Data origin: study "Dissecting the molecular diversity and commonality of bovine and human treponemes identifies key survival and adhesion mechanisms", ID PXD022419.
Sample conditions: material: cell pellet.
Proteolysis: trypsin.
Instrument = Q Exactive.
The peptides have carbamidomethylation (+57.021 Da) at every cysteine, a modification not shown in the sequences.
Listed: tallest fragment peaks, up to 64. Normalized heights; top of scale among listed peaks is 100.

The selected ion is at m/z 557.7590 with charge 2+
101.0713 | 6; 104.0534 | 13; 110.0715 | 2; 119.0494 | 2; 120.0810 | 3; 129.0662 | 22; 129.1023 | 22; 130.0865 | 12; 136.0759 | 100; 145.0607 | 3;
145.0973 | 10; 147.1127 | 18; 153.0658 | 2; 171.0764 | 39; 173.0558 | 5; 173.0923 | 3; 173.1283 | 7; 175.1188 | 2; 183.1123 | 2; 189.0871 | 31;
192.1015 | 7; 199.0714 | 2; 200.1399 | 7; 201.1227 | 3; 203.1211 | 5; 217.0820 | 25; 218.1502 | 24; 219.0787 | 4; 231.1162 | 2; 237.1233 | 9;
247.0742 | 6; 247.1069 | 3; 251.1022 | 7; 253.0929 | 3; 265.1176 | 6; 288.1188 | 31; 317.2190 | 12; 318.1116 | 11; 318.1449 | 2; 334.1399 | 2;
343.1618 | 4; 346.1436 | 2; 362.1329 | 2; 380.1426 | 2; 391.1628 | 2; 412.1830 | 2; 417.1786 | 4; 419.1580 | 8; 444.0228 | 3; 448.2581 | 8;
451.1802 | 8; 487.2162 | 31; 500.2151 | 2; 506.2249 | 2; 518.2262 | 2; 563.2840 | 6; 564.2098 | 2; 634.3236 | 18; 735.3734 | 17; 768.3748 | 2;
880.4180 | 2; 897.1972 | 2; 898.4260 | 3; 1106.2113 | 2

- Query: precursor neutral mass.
  Neutral mass = 2 × (m/z − 1.00728) = 1113.503 Da.

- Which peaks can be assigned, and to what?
  104.0534 -> imm M, 129.1023 -> y(1)-H2O, 130.0865 -> y(1)-NH3, 136.0759 -> imm Y, 145.0973 -> int(TA-CO), 147.1127 -> y(1), 173.0923 -> int(TA), 189.0871 -> a(2), 199.0714 -> b(2)-H2O, 200.1399 -> y(2)-H2O, 201.1227 -> y(2)-NH3, 203.1211 -> int(MV-CO), 217.0820 -> b(2), 218.1502 -> y(2), 219.0787 -> int(DM-CO), 231.1162 -> int(MV), 237.1233 -> int(YT-CO), 247.0742 -> int(DM), 247.1069 -> int(YT-H2O), 265.1176 -> int(YT), 288.1188 -> int(TAD), 317.2190 -> y(3), 318.1116 -> int(ADM), 346.1436 -> int(DMV), 362.1329 -> b(3)-H2O, 380.1426 -> b(3), 417.1786 -> int(ADMV), 419.1580 -> int(TADM), 448.2581 -> y(4), 451.1802 -> int(DYTA), 563.2840 -> y(5), 634.3236 -> y(6), 735.3734 -> y(7), 880.4180 -> y(8)-H2O, 898.4260 -> y(8)

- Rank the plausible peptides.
  1. TDYTADMVAK, secure, 99%

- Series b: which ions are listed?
  b2 and b3.